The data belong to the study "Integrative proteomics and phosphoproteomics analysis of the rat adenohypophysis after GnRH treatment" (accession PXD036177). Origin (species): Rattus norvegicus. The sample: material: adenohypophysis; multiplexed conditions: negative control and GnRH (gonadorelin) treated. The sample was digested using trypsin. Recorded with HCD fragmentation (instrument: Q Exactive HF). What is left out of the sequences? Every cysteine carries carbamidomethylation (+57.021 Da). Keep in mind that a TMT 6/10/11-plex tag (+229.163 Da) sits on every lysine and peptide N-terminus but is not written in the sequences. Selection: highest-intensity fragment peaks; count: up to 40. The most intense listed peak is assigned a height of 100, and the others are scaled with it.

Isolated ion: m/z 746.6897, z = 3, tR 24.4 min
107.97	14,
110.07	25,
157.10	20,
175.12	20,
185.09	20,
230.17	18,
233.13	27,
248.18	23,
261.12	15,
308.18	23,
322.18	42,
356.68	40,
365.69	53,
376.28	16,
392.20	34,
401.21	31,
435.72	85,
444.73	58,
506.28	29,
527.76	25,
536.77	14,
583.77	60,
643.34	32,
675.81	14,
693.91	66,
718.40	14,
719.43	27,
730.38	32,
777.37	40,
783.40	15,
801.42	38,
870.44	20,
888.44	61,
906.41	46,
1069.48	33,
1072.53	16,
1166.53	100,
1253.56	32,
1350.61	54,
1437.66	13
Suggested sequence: EFHSASPSPYENCQSLR
Estimated probability: 0.99
Modified residues: only the fixed ones | Precursor error: +4.4 ppm | Bond coverage: 11 of 16 | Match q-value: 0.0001 | Source protein: RCG23367 (Zmym5, A6KHA6) | Position in protein: 282-298
Annotation:
107.97	14 n/a,
110.07	25 imm. H,
157.10	20 SP-CO internal,
175.12	20 y1,
185.09	20 SP internal,
230.17	18 tag ion,
233.13	27 PY-CO internal,
248.18	23 n/a,
261.12	15 PY internal,
308.18	23 n/a,
322.18	42 b3++,
356.68	40 b4-H2O++,
365.69	53 b4++,
376.28	16 n/a,
392.20	34 b5-H2O++,
401.21	31 b5++,
435.72	85 b6-H2O++,
444.73	58 b6++,
506.28	29 b2,
527.76	25 b8-H2O++,
536.77	14 b8++,
583.77	60 y9++,
643.34	32 b3,
675.81	14 y11++,
693.91	66 n/a,
718.40	14 n/a,
719.43	27 n/a,
730.38	32 b4,
777.37	40 y6,
783.40	15 b5-H2O,
801.42	38 b5,
870.44	20 b6-H2O,
888.44	61 b6,
906.41	46 y7,
1069.48	33 y8,
1072.53	16 b8,
1166.53	100 y9,
1253.56	32 y10,
1350.61	54 y11,
1437.66	13 y12